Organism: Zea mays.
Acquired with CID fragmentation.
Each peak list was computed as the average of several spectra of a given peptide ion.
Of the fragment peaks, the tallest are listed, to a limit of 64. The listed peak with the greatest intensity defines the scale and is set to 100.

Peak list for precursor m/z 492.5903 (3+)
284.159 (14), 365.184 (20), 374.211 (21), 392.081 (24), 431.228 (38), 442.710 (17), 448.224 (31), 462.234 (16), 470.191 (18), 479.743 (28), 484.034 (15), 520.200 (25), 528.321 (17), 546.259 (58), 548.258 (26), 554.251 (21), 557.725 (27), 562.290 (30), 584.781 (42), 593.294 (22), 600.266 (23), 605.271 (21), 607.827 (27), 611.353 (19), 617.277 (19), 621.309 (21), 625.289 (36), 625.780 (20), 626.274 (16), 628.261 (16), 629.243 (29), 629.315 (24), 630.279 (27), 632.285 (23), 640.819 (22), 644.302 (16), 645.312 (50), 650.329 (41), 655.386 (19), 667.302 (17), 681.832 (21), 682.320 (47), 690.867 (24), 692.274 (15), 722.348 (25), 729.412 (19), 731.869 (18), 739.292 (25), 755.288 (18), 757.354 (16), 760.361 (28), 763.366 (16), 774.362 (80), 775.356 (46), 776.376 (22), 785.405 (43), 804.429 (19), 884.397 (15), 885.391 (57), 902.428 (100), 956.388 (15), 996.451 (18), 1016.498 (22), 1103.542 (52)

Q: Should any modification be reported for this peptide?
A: Yes. Modification entry: oxidation on M3.

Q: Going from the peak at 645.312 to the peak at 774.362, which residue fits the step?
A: The difference is 129.050, which corresponds to glutamate (E), residue mass 129.043.

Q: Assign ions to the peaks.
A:
431.228	y3+ +HFK
546.259	y4+ +D
645.312	y5+ +V
774.362	y6+ +E
902.428	y7+ +Q
625.289	y10++ +M[Oxidation]SL
681.832	y11++ +L
374.211	b3+ +ILM[Oxidation]
757.354	y6-NH3+
884.397	y7-H2O+
885.391	y7-NH3+
442.710	y7-H2O++
593.294	y10-CH4SO++
625.780	y10++ isotope
626.274	y10++ 2nd isotope
775.356	y6+ isotope

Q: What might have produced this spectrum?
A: ILM[Oxidation]SLQEVDHFK (99%)

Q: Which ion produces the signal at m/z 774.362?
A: m/z 774.362 is identified as y6+, representing the last 6 residues (EVDHFK), charge 1+.

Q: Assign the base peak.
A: The ion y7+ accounts for m/z 902.428: the last 7 residues (QEVDHFK), charge 1+.

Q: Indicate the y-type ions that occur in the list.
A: y3, y4, y5, y6, y7, y10 and y11.

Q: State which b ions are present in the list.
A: b3.